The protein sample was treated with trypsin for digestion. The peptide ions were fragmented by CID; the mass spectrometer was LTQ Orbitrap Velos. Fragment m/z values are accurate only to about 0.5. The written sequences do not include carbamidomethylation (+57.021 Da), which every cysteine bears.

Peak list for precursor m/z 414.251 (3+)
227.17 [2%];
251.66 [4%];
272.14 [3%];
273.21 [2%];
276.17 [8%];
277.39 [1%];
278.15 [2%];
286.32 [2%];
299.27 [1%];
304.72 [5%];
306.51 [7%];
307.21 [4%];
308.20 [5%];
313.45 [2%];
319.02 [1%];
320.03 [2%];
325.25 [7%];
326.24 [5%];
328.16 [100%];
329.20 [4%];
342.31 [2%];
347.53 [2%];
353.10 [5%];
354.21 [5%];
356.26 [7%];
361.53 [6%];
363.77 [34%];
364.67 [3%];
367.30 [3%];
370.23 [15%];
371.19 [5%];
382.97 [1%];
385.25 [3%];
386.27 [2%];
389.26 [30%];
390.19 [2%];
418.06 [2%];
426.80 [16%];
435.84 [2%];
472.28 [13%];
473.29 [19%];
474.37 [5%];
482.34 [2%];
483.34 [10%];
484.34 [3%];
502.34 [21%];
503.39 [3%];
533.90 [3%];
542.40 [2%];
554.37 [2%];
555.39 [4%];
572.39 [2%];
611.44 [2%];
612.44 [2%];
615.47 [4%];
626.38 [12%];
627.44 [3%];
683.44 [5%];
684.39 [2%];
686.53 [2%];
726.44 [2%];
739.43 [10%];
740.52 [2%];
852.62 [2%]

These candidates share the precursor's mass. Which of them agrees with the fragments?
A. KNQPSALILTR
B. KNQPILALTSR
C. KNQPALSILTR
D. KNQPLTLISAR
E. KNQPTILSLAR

Candidate A, KNQPSALILTR.

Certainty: 99%
Ions assigned:
m/z 389.26: y3
m/z 502.34: y4
m/z 426.80: b8(2+) or y8-H2O(2+)
m/z 370.23: b7(2+)
m/z 626.38: b6
m/z 483.34: b9(2+)
m/z 739.43: b7
m/z 276.17: y2
m/z 308.20: y5(2+)
m/z 251.66: y4(2+)
m/z 555.39: b5
m/z 615.47: y5
m/z 533.90: b10(2+)
m/z 503.39: y4 M+1
m/z 627.44: b6 M+1
m/z 435.84: y8(2+)
m/z 278.15: b5(2+)
m/z 390.19: y3 M+1
m/z 740.52: b7 M+1